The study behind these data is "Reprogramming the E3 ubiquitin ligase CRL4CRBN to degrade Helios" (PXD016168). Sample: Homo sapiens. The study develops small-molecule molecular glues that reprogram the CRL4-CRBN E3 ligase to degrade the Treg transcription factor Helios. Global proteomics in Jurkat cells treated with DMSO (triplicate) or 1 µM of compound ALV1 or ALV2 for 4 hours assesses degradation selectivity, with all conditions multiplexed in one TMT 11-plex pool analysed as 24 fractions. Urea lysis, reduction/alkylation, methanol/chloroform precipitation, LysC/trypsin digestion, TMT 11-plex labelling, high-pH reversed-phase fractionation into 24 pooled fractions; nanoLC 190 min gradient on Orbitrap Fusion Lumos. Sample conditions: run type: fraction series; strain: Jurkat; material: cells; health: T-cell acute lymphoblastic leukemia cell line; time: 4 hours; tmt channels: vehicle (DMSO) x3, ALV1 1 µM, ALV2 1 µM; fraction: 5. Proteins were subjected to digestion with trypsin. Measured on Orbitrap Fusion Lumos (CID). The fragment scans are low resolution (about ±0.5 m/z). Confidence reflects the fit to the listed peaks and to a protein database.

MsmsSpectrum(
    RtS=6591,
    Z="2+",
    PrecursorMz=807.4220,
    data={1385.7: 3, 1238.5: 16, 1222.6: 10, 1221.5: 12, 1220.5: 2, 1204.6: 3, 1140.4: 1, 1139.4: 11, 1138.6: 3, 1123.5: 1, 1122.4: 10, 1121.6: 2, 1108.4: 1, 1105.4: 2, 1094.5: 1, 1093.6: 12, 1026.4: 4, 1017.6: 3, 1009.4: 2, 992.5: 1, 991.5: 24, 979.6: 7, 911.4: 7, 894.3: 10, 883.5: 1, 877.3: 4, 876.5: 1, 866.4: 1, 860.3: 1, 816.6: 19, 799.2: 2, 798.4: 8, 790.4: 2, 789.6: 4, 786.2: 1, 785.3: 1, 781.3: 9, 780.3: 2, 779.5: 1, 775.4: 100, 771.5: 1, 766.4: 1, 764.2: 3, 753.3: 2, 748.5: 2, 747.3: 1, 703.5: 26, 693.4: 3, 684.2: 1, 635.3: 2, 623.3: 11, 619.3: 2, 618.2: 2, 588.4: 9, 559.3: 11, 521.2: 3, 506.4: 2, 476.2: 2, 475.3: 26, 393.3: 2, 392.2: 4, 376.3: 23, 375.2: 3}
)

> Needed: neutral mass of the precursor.
The neutral mass is 1612.829 Da, from (m/z − 1.00728) × 2.

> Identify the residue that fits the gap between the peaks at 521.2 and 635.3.
The gap amounts to 114.1; the matching residue is asparagine (N) at residue mass 114.0.

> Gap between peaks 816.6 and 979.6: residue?
The peaks are 163.0 apart, matching tyrosine (Y) with residue mass 163.1.

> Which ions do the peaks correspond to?
375.2 b3-NH3, 376.3 y1, 392.2 b3, 475.3 y2, 476.2 y2 M+1, 521.2 b4, 588.4 y3, 635.3 b5, 693.4 y9 2+, 703.5 y4, 781.3 b6-NH3, 816.6 y5, 894.3 b7-NH3, 911.4 b7, 979.6 y6, 1026.4 b8, 1093.6 y7, 1094.5 y7 M+1, 1122.4 b9-NH3, 1123.5 b9-NH3 M+1, 1139.4 b9, 1140.4 b9 M+1, 1204.6 y8-H2O, 1220.5 b10-H2O, 1221.5 b10-NH3, 1222.6 y8, 1238.5 b10, 1385.7 y9

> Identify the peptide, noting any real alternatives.
1. NNYENYIDIVK(+229.16) | 99%

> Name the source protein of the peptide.
Polynucleotide 5'-hydroxyl-kinase NOL9 (NOL9, Q5SY16), residues 381 to 391.

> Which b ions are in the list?
b3, b4, b5, b7, b8, b9 and b10.

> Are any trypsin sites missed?
No.